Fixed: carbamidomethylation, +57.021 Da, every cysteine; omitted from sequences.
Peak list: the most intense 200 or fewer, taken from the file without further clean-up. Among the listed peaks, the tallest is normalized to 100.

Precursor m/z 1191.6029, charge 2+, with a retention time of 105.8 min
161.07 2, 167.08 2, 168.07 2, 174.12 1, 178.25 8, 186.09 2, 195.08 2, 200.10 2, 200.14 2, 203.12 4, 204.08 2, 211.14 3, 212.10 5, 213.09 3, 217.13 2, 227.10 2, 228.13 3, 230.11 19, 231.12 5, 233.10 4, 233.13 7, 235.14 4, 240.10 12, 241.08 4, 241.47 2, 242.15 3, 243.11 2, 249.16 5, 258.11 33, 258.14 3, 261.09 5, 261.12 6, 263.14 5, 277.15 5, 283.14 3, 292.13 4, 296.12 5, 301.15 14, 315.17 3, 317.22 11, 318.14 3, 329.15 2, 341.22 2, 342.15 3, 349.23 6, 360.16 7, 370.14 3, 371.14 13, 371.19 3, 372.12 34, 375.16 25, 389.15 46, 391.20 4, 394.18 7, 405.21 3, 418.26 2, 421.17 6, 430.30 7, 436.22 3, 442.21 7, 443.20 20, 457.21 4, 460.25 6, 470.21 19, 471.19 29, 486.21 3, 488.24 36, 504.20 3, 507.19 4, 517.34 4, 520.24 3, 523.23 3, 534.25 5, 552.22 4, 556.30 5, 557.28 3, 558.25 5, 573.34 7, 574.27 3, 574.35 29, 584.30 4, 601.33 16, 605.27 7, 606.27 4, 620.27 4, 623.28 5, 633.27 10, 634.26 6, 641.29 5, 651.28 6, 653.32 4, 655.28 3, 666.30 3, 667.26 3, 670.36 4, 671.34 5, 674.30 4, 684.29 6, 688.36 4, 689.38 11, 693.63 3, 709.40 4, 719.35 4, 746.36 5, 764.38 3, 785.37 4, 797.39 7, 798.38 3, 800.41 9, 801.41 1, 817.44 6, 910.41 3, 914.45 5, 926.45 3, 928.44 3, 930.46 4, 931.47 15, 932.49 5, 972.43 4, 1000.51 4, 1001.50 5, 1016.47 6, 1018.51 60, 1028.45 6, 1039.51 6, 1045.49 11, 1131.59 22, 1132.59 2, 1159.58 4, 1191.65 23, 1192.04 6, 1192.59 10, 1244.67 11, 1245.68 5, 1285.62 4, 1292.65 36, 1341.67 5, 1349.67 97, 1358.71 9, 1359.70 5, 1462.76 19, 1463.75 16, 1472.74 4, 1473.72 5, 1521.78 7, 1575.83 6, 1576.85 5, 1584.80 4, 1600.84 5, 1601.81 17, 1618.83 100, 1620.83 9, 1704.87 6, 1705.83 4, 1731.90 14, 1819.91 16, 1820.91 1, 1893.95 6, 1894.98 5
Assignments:
- y3 +GIK, 317.22
- y4 +I, 430.30
- y5 +S, 517.34
- y6 +G, 574.35
- y7 +D, 689.38
- y8 +Q, 817.44
- y9 +N, 931.47
- y10 +S, 1018.51
- y11 +I, 1131.59
- y12 +L, 1244.67
- y13 +N, 1358.71
- y14 +Y, 1521.78
- y15 +P, 1618.83
- y16 +L, 1731.90
- y17 +Y, 1894.98
- b2 +QE, 258.11
- b3 +M, 389.15
- b5 +VY, 651.28
- y8-NH3, 800.41
- y9-NH3, 914.45
- y10-H2O, 1000.51
- y10-NH3, 1001.50
- y13-NH3, 1341.67
- y13-NH3++, 671.34
- y15-H2O, 1600.84
- y15-NH3, 1601.81
- b2-H2O, 240.10
- b2-NH3, 241.08
- b3-H2O, 371.14
- b3-NH3, 372.12
- b4-H2O, 470.21
- b4-NH3, 471.19
- b5-H2O, 633.27
- b5-NH3, 634.26
- b6-H2O, 746.36
- a2, 230.11
- a5, 623.28
- int. NL-CO, 200.14
- int. MV-CO, 203.12
- int. LP, 211.14
- int. NL, 228.13
- int. MV, 231.12
- int. PY-CO, 233.13
- int. VY-CO, 235.14
- int. NQ, 243.11
- int. YL-CO, 249.16
- int. GSI, 258.14
- int. EM, 261.09
- int. PY, 261.12
- int. VY, 263.14
- int. YL, 277.15
- int. EMV-H2O, 342.15
- int. EMV, 360.16
- int. PYN, 375.16
- int. MVY, 394.18
- int. PYNLI, 601.33
- int. PYNLIS, 688.36
- y8-NH3 iso1, 801.41
- y11 iso1, 1132.59
- y12 iso1, 1245.68
Sequence: QEMVYLPYNLISNQDGSIGIK
Confidence: 0.99
Alternative assignments: nothing close
Mods: none
Formula: C106H168N26O34S
Matched intensity: 53%
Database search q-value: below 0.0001
Neutral mass: 2381.191 Da

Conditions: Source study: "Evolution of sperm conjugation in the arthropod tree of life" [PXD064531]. Sample details: organism: Cuerna striata; material: spermatostyles (pooled from several males); extract: SDS-PAGE gel slice, in-gel tryptic digest; fraction: gel slice 2. Proteins were cut into peptides with trypsin. The data come from Orbitrap Fusion Lumos.